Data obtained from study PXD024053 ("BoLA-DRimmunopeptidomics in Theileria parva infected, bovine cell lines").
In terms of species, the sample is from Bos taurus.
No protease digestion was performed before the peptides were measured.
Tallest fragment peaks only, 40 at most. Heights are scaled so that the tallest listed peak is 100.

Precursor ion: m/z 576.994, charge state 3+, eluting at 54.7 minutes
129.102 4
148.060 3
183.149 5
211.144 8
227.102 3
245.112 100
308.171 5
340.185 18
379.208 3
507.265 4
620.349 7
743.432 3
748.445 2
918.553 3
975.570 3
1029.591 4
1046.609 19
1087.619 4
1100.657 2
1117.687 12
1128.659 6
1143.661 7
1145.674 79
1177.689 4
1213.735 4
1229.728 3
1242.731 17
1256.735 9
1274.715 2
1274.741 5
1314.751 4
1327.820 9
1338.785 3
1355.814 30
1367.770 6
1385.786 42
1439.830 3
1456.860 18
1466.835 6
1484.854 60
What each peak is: 148.060 is y1, 245.112 is y2, 308.171 is b3, 379.208 is b4, 507.265 is b5, 620.349 is b6, 748.445 is b7, 918.553 is b9, 1046.609 is b10, 1145.674 is b11, 1242.731 is b12, 1355.814 is b13, 1484.854 is b14, 227.102 is y2-H2O, 1128.659 is b11-NH3, 1338.785 is b13-NH3, 1466.835 is b14-H2O, 1117.687 is a11, 1327.820 is a13, 1456.860 is a14, 183.149 is internal PL-CO, 211.144 is internal PL, 340.185 is internal PLE
Suggested sequence: GLHAQLKGLQVPLEPE
Est. probability: 99%
Modifications: none; Theoretical neutral mass: 1727.9570 Da; Share of listed intensity explained: 79%; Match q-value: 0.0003; Protein match: TNFAIP3-interacting protein 2 (TNIP2, A6QPQ6); Residues the ladder does not order: G1-H3, G8-L9